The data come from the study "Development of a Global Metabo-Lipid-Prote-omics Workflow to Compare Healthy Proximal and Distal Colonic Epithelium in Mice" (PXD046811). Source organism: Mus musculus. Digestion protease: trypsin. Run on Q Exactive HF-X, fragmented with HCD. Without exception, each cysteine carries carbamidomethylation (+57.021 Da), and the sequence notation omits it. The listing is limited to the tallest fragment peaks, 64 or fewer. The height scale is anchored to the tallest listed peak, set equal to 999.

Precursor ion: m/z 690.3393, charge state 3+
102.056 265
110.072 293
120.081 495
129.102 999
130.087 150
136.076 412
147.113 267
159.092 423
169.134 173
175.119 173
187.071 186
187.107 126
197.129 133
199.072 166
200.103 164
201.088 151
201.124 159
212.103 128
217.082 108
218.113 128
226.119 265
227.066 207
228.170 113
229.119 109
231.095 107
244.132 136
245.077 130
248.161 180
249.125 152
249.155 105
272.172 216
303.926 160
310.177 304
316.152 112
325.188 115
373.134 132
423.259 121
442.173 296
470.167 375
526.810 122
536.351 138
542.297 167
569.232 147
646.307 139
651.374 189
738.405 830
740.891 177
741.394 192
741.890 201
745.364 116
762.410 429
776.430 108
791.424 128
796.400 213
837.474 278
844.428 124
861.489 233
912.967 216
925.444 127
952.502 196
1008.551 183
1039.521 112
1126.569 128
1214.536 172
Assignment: EDGWVKVESSDVSDLLYK, 99%
PTMs: none
Chemical formula: C92H141N21O33
Theoretical neutral mass: 2068.0001 Da
Cleavages seen: 12 of 17
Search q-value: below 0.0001
Protein: Proteasome subunit beta type-8 (Psmb8, P28063)
Position in protein: 253-270
Residues the ladder does not order: E1-D2, G3-W4, K6-E8
Annotation:
a1: 102.056
y1-H2O: 129.102
y1-NH3: 130.087
Imm-Y: 136.076
y1: 147.113
Imm-W: 159.092
int(VS): 187.107
int(VE-CO): 201.124
a2: 217.082
b2-H2O: 227.066
int(VK): 228.170
int(VE): 229.119
b2: 245.077
y2: 310.177
int(VES): 316.152
y3: 423.259
b4-H2O: 470.167
y4: 536.351
b5-H2O: 569.232
y5: 651.374
y6: 738.405
y13^2: 741.890
y14^2: 791.424
b7-H2O: 796.400
y7: 837.474
y16^2: 912.967
b8-H2O: 925.444
y8: 952.502
y10: 1126.569
b11-H2O: 1214.536